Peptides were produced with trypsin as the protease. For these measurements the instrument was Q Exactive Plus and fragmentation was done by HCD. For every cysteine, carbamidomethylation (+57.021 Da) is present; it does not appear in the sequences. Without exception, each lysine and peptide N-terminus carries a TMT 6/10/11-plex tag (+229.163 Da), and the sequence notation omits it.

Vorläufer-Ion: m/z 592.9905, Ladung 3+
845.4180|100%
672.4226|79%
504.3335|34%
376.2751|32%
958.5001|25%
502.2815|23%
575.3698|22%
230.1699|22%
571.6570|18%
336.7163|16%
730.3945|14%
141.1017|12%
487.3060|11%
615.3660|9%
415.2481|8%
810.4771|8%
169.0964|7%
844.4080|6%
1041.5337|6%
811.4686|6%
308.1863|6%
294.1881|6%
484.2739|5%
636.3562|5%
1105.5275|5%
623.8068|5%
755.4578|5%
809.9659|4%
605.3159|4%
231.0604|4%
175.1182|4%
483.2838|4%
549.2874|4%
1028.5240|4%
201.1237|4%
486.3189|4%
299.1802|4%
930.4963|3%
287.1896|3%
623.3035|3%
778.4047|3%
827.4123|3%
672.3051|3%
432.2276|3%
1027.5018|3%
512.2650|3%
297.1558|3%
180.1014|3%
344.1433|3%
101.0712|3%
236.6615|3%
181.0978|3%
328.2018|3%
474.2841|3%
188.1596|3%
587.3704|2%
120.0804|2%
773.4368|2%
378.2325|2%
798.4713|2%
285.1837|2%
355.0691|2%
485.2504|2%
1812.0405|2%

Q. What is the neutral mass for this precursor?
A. 1775.950 Da, from (m/z − 1.00728) × 3.

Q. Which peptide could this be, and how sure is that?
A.
1) GQSIDDLM[Oxidation]PAQK | 0.99

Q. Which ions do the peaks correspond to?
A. 376.2751 y1 | 504.3335 y2 | 575.3698 y3 | 672.4226 y4 | 336.7163 y4^2 | 287.1896 b1 | 415.2481 b2 | 502.2815 b3 | 615.3660 b4 | 730.3945 b5 | 845.4180 b6 | 958.5001 b7 | 1105.5275 b8 | 486.3189 y2-18 | 487.3060 y2-17 | 328.2018 y4-17^2 | 755.4578 y5-64 | 484.2739 b3-18 | 485.2504 b3-17 | 827.4123 b6-18 | 1041.5337 b8-64 | 474.2841 a3 | 587.3704 a4 | 571.6570 prec-64^3 | 141.1017 int PA-28 | 169.0964 int PA | 201.1237 int SI | 231.0604 int DD | 297.1558 int PAQ | 344.1433 int IDD | 101.0712 Q immonium | 230.1699 intact tag